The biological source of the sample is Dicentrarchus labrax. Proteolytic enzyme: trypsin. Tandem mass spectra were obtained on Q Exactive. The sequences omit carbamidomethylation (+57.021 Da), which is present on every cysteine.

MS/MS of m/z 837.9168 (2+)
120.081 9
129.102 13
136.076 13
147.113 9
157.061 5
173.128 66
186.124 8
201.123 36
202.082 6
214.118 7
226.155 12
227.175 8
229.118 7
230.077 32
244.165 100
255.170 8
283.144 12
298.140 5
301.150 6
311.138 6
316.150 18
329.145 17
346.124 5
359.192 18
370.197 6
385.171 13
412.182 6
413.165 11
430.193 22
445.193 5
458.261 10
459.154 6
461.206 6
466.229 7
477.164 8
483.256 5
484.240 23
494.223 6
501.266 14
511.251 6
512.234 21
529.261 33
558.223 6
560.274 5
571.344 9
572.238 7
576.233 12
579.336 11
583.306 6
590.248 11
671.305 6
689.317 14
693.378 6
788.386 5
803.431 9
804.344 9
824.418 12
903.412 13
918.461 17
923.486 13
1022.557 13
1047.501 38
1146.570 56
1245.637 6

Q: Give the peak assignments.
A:
- y1 +K, 147.113
- y2 +P, 244.165
- y3 +D, 359.192
- y4 +V, 458.261
- y5 +I, 571.344
- y7 +TM, 803.431
- y8 +D, 918.461
- y9 +E, 1047.501
- y10 +V, 1146.570
- y11 +V, 1245.637
- b2 +SL, 201.123
- b3 +D, 316.150
- b4 +N, 430.193
- b5 +V, 529.261
- y1-H2O, 129.102
- y2-H2O, 226.155
- b3-H2O, 298.140
- b4-H2O, 412.182
- b4-NH3, 413.165
- b5-H2O, 511.251
- b5-NH3, 512.234
- a2, 173.128
- a5, 501.266
- int. NV-CO, 186.124
- int. DN-CO, 202.082
- int. NV, 214.118
- int. LD, 229.118
- int. DN, 230.077
- int. DNV, 329.145
- int. EDT, 346.124
- int. VEDT, 445.193
- int. DTMI, 461.206
- int. EDTM, 477.164

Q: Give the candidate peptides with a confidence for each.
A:
1) SLDNVVEDTMIVDPK	99%

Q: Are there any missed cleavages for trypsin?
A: None present.

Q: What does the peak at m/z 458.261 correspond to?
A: The peak at m/z 458.261 is the ion y4, which here means the last 4 residues (VDPK), charge 1+.